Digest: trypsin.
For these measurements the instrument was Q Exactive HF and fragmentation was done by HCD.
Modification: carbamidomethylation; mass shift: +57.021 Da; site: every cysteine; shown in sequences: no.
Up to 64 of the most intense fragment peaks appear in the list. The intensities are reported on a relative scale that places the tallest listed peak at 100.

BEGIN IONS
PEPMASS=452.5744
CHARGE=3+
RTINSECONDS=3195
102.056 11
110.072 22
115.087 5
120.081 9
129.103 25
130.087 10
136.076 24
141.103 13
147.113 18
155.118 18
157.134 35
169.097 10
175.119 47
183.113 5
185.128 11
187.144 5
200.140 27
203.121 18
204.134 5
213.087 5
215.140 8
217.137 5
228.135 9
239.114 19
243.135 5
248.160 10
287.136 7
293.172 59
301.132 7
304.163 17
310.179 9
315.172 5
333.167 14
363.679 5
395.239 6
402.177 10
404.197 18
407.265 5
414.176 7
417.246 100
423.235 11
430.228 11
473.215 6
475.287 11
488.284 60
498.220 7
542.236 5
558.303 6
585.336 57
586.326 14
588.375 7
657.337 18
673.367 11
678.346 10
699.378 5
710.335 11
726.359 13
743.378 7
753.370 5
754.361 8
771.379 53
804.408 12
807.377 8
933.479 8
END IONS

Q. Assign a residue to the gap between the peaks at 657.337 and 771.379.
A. Observed 114.042, residue mass 114.043, matched to asparagine (N).

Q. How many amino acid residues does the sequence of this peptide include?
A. It contains 12 residues.

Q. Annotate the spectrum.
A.
- 175.119: y1 +R
- 304.163: y2 +E
- 417.246: y3 +L
- 488.284: y4 +A
- 585.336: y5 +P
- 293.172: y5(2+)
- 699.378: y6 +N
- 933.479: y8 +YA
- 185.128: b2 +AL
- 423.235: b4 +TH
- 657.337: b6 +YA
- 771.379: b7 +N
- 287.136: y2-NH3
- 753.370: b7-H2O
- 157.134: a2
- 395.239: a4
- 141.103: PA-CO internal
- 169.097: PA internal
- 187.144: LT-CO internal
- 215.140: LT internal
- 239.114: TH internal
- 243.135: LE internal
- 301.132: HY internal
- 402.177: THY internal
- 473.215: THYA internal
- 102.056: imm E
- 110.072: imm H
- 136.076: imm Y

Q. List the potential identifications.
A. ALTHYANPALER, 99%

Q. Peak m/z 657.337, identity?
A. m/z 657.337 is b6: the first 6 residues (ALTHYA), charge 1+.

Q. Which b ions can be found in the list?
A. b2, b4, b6 and b7.

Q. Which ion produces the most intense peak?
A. m/z: 417.246 | Ion: y3 | Description: the last 3 residues (LER), charge 1+